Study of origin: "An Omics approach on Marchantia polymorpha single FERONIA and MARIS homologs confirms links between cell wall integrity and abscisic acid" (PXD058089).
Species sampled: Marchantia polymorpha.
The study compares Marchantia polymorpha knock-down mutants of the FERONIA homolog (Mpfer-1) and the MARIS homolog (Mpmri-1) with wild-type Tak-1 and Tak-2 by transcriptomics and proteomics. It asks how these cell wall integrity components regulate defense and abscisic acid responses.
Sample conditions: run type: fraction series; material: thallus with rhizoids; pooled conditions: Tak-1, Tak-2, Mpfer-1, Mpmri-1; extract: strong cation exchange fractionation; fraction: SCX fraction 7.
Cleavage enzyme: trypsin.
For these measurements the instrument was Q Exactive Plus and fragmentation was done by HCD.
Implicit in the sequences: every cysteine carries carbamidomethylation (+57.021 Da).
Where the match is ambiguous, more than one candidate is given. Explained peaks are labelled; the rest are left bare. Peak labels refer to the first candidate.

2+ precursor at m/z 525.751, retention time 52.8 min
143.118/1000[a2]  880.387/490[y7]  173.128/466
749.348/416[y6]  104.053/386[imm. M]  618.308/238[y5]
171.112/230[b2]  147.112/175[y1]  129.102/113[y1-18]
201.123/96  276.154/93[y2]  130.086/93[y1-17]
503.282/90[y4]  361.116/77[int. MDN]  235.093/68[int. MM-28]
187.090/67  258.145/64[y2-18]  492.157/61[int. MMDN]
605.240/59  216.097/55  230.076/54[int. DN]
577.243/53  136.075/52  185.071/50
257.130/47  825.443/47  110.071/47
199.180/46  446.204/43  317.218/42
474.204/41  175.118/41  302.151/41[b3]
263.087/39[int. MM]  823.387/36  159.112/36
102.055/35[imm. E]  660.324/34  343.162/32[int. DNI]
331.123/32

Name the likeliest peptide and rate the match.
GIMMDNIEK
Assignment confidence: 99%
Runners-up: none close

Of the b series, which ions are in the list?
b2 and b3.

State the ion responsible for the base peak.
The peak at m/z 143.118 is a2: the first 2 residues (GI), charge 1+, minus CO.

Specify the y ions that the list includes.
y1, y2, y4, y5, y6 and y7.